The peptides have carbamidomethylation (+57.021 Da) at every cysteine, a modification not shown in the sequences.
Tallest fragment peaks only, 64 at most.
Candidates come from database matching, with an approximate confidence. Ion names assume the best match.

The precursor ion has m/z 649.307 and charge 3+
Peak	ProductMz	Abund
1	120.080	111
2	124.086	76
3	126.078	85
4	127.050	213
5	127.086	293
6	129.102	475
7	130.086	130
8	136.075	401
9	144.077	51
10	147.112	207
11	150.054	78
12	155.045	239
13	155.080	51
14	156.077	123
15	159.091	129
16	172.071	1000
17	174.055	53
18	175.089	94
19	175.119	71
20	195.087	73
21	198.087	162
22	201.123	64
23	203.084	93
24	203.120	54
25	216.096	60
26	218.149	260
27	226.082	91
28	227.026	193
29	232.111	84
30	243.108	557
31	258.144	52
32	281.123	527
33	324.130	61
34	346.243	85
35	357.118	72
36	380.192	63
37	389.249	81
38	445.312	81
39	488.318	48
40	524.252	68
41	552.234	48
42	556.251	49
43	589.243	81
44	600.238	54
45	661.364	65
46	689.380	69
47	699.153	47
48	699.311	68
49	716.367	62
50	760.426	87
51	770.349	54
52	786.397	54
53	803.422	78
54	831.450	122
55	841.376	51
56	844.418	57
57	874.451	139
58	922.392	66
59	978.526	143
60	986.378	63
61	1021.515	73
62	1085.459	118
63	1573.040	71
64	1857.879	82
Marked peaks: -
Assignment: no reliable match
Neutral mass: 1944.899 Da

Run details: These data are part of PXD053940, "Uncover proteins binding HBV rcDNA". Biological source: Homo sapiens. Sample details: strain: HepG2-NTCP-K7; material: cell extract; time: 5 min; extract: streptavidin bead pull-down, urea elution. The peptides come from proteins digested with trypsin. For these measurements the instrument was Orbitrap Exploris 480 and fragmentation was done by HCD.